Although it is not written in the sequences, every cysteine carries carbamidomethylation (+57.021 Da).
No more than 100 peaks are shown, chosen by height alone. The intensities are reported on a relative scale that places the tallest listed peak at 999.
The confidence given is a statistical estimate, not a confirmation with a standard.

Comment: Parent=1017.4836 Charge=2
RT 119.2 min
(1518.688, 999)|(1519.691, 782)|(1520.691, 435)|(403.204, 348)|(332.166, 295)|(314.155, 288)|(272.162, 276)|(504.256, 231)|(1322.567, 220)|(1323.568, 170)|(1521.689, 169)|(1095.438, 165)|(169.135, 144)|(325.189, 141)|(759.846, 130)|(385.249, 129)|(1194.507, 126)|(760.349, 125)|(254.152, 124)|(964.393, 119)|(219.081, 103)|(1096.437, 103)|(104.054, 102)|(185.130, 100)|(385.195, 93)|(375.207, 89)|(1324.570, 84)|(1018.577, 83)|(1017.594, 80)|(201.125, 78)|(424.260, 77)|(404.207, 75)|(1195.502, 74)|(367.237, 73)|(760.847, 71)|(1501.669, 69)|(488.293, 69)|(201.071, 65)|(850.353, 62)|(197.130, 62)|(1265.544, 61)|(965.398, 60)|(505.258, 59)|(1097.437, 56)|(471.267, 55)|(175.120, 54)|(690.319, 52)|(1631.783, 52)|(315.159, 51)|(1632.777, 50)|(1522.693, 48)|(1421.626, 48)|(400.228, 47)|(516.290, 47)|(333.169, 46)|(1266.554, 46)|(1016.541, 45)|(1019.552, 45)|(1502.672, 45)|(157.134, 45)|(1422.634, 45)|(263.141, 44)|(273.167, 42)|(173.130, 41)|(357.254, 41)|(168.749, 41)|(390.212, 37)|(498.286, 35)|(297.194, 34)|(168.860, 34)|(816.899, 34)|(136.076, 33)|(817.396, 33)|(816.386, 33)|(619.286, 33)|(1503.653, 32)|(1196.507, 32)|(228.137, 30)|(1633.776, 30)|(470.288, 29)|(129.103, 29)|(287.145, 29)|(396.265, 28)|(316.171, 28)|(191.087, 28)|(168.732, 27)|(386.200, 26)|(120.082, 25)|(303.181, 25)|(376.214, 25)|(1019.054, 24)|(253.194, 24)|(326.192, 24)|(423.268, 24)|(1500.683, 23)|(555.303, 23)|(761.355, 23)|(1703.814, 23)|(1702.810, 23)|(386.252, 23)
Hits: {"MSLALPVGAVMNCADNSGAR": "99%"}
Monoisotopic mass: 2032.9493 Da
Mass error: +1.7 ppm
Intensity explained: 89%
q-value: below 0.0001
Source protein: Large ribosomal subunit protein uL14 (RPL23A, A0A1D8PPT5)
Taxon: Candida albicans
Precursor neutral mass: 2032.953 Da
Peak labels: 1518.688 y(15), 1519.691 y(15) iso1, 1520.691 y(15) iso2, 403.204 b(4), 332.166 b(3), 314.155 b(3)-H2O, 272.162 internal-SLA, 504.256 y(5), 1322.567 y(13), 1323.568 y(13) iso1, 1521.689 y(15) iso3, 1095.438 y(10), 169.135 internal-PV-CO, 325.189 internal-PVGA, 759.846 y(15)++, 385.249 internal-SLAL, 1194.507 y(11), 760.349 y(15)++ iso1, 254.152 internal-PVG, 964.393 y(9), 219.081 b(2), 1096.437 y(10) iso1, 104.054 imm M, 185.130 internal-LA, 385.195 b(4)-H2O, 375.207 a(4), 1324.570 y(13) iso2, 201.125 internal-SL, 424.260 internal-PVGAV, 404.207 b(4) iso1, 1195.502 y(11) iso1, 367.237 internal-LPVG, 760.847 y(15)++ iso2, 1501.669 y(15)-NH3, 488.293 a(5), 201.071 b(2)-H2O, 850.353 y(8), 197.130 internal-PV, 1265.544 y(12), 965.398 y(9) iso1, 505.258 y(5) iso1, 1097.437 y(10) iso2, 175.120 y(1), 690.319 y(7), 1631.783 y(16), 315.159 b(3)-H2O iso1, 1632.777 y(16) iso1, 1421.626 y(14), 516.290 b(5), 333.169 b(3) iso1, 1266.554 y(12) iso1, 1502.672 y(15)-NH3 iso1, 157.134 internal-LA-CO, 1422.634 y(14) iso1, 273.167 internal-SLA iso1, 173.130 internal-SL-CO, 390.212 y(4), 816.386 y(16)++, 619.286 y(6), 1196.507 y(11) iso2, 228.137 internal-VGA, 1633.776 y(16) iso2, 191.087 a(2), 386.200 b(4)-H2O iso1, 303.181 y(3), 376.214 a(4) iso1, 326.192 internal-PVGA iso1, 1500.683 y(15)-H2O, 555.303 internal-PVGAVM, 1703.814 y(17) iso1, 1702.810 y(17), 386.252 internal-SLAL iso1

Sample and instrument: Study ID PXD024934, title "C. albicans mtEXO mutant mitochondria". Species sampled: Candida albicans. Conditions of this sample: material: isolated mitochondria; extract: FASP trypsin digest. The digestion used trypsin. Instrument used: LTQ Orbitrap Elite. Fragmentation used: HCD.